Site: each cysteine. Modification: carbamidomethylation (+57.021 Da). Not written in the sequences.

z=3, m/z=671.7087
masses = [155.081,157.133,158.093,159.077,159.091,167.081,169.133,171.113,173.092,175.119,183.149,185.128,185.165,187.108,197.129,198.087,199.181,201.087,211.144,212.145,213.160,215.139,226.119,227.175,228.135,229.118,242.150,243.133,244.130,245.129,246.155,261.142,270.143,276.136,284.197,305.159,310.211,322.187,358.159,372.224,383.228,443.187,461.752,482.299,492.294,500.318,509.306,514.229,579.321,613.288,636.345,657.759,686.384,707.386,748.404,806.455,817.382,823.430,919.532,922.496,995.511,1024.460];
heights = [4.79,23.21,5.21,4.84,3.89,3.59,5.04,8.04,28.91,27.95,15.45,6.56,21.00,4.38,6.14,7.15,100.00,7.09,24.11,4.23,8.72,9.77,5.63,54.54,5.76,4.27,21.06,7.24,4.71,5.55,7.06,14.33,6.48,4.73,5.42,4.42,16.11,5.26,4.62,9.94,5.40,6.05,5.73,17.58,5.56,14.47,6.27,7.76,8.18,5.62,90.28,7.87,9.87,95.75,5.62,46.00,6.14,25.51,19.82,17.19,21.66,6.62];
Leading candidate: TAPLVAQAGADVLVAGSAVFR
Match confidence: 0.99
Formula: C90H149N25O27
Calculated monoisotopic mass: 2012.1055 Da
Matched intensity: 56%
Bond coverage: 13 of 20
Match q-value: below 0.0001
Residues the ladder does not order: T1-A2, A6-D11, A18-V19
Annotation:
- y1, 175.119
- y2, 322.187
- y4, 492.294
- y5, 579.321
- y6, 636.345
- y7, 707.386
- y8, 806.455
- y9, 919.532
- b2, 173.092
- b3, 270.143
- b4, 383.228
- b5, 482.299
- b11, 995.511
- y1-NH3, 158.093
- y2-NH3, 305.159
- b2-H2O, 155.081
- a3, 242.150
- int(SA), 159.077
- int(VA), 171.113
- int(PL-CO), 183.149
- int(LV-CO), 185.165
- int(PL), 211.144
- int(LV), 213.160
- int(VAG), 228.135
- int(LVA), 284.197
- int(PLV), 310.211
- int(PLVAQ), 509.306
- int(PL) 13C, 212.145

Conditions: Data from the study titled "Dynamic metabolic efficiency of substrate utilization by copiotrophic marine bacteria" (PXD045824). Species in the dataset: Alteromonas macleodii and Ruegeria pomeroyi DSS-3. The sample: strain: DSS-3; material: cells; medium: acetate. Proteolysis: trypsin. Acquisition was done on Orbitrap Fusion.